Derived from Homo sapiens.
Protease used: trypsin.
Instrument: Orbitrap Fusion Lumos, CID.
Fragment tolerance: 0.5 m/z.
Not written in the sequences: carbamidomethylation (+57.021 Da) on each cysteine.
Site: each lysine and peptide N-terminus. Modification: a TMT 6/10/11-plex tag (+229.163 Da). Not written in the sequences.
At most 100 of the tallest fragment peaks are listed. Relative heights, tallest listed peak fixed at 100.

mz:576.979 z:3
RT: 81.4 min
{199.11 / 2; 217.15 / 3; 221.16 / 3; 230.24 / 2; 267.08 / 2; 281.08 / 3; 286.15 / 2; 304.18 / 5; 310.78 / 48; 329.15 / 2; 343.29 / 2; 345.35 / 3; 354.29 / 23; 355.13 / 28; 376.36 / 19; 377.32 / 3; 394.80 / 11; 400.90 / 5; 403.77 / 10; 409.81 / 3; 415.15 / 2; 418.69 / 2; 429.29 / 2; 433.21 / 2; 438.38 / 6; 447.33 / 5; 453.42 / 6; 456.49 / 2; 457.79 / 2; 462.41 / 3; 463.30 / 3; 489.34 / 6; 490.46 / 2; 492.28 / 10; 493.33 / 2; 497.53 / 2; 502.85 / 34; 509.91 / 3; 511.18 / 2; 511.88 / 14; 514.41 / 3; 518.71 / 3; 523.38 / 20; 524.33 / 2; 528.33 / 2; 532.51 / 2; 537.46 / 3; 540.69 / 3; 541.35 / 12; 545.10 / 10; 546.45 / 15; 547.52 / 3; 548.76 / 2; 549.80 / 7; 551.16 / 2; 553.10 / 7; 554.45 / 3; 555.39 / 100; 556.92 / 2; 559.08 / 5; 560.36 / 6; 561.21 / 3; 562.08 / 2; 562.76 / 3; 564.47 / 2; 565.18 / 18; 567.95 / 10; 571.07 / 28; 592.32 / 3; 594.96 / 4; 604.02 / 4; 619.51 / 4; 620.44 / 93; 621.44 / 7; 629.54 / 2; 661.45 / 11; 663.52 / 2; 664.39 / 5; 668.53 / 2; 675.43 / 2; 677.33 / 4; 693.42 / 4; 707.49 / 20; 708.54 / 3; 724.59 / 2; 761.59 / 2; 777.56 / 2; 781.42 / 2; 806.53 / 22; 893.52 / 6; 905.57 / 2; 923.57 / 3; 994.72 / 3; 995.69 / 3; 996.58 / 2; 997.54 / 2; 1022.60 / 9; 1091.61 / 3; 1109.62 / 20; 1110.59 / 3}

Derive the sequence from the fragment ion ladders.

For precursor m/z 576.979 and charge 3+: neutral mass 1727.915 Da.

Reading the y ions from the C-terminus, with water plus a proton (19.018) as the start:
y1 376.36: +357.34 = K(+229.16)
y2 523.38: +147.02 = F
y3 620.44: +97.06 = P
y4 707.49: +87.05 = S
y6 923.57: +216.08 = possibly D + T, or E + S (order not shown)
Last y ion to MH+: 805.35 = a gap (residues unknown)

Take a proton (1.007) as the start and read the b series from the N-terminus:
b? 592.32: +591.31 = a gap (residues unknown)
b? 693.42: +101.10 = T
b? 806.53: +113.11 = L/I
b? 893.52: +86.99 = S
b? 1022.60: +129.08 = E
b? 1109.62: +87.02 = S
Gap from the last b ion to MH+ - H2O: 601.29 = a gap (residues unknown)

The steps fix {591.31}TLSESPFK, where a mass stands for residues that they leave open. L is written for L/I.

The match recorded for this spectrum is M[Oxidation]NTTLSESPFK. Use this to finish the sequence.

[TMT6plex]-M[Oxidation]NT accounts for the 591.31 gap (calc. 591.289).
The peptide's calculated mass is 1727.917 Da.

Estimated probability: 0.99
Identified fragments: 310.78 y3^2; 354.29 y4^2; 376.36 y1; 394.80 b5-H2O^2; 403.77 b5^2; 447.33 b6^2; 462.41 y6^2; 502.85 b7-H2O^2; 511.88 b7^2; 523.38 y2; 524.33 y2+i; 546.45 b8-H2O^2; 555.39 b8^2; 564.47 a3; 571.07 parent-H2O^3; 592.32 b3; 620.44 y3; 621.44 y3+i; 675.43 b4-H2O; 693.42 b4; 707.49 y4; 708.54 y4+i; 806.53 b5; 893.52 b6; 905.57 y6-H2O; 923.57 y6; 1022.60 b7; 1091.61 b8-H2O; 1109.62 b8; 1110.59 b8+i